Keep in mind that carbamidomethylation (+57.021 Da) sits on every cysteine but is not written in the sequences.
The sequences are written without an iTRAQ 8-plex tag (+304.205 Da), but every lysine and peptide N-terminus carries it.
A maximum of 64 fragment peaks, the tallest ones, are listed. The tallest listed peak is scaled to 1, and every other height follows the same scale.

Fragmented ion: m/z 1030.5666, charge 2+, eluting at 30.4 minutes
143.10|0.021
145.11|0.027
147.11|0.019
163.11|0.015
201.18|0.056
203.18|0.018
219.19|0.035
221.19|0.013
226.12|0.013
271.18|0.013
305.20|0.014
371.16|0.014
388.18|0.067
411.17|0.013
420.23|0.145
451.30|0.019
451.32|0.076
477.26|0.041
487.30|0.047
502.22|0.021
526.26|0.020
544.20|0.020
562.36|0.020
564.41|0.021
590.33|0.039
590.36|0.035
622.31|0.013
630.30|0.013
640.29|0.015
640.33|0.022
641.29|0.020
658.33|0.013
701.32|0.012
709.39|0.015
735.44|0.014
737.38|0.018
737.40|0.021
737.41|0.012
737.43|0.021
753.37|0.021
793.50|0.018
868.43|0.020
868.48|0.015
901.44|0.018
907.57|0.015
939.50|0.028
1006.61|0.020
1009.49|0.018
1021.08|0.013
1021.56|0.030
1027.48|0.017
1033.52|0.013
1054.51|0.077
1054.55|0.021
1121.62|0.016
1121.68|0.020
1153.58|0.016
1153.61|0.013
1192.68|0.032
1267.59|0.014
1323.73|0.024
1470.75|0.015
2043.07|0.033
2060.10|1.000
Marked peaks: 451.32 is y1 +K, 564.41 is y2 +L, 793.50 is y4 +TQ, 1006.61 is y6 +VN, 1121.62 is y7 +D, 1192.68 is y8 +A, 1323.73 is y9 +M, 1470.75 is y10 +F, 420.23 is b1 +D, 477.26 is b2 +G, 590.33 is b3 +L, 737.41 is b4 +F, 939.50 is b6 +MA, 1054.51 is b7 +D, 1153.58 is b8 +V, 562.36 is a3, 1021.56 is precursor-H2O^2+
Putative IDs:
  DGLFMADVNTQLK	almost certain, 99%
Modifications: only the fixed ones | Formula: C77[13C]14H150N22[15N]2O27S | Monoisotopic mass: 2059.1233 Da | Bonds covered: 11 of 12 | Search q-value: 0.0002 | From protein: Mitochondrial outer membrane protein porin (Ahy_A10g047731, A0A445B3G3) | Measured neutral mass: 2059.119 Da | Residues the ladder does not order: T10-Q11

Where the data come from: Derived from Arachis hypogaea. The sample: run type: fraction series; material: shell; extract: high-pH reversed-phase peptide fraction; itraq channels: mixed treatment conditions. Peptides were generated by digestion with trypsin. Analysis was carried out on TripleTOF 5600.